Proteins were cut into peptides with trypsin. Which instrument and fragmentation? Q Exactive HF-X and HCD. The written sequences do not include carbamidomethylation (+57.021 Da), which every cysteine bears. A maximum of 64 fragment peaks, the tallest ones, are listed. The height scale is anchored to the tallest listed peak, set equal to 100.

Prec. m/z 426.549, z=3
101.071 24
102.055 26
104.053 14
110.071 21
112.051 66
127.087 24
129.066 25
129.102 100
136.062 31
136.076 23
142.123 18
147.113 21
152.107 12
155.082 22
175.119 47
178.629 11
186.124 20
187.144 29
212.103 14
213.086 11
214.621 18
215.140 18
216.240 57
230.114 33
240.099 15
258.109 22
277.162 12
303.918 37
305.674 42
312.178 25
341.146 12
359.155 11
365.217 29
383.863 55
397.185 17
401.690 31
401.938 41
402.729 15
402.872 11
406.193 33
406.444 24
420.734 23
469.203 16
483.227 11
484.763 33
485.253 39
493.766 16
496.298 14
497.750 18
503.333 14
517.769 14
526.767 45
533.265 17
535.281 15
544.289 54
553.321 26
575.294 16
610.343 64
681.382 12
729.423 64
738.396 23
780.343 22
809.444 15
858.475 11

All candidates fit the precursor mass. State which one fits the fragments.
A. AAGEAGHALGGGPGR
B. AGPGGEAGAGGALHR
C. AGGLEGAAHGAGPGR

Answer: B
The number of matched b and y ions is 1 for A, 14 for B and 3 for C.

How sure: near certain
What each peak is: 175.12 = y1 +R; 312.18 = y2 +H; 496.30 = y4 +AL; 553.32 = y5 +G; 277.16 = y5^2+; 610.34 = y6 +G; 305.67 = y6^2+; 681.38 = y7 +A; 738.40 = y8 +G; 809.44 = y9 +A; 526.77 = y12^2+ +GGE; 575.29 = y13^2+ +P; 383.86 = y13^3+; 402.87 = y14^3+ +G; 129.07 = b2 +AG; 469.20 = b6; 517.77 = y12-H2O^2+; 101.07 = a2; 212.10 = GPG internal; 240.10 = GEA-H2O internal; 258.11 = GEA internal; 341.15 = PGGE internal; 102.06 = Imm-E; 110.07 = Imm-H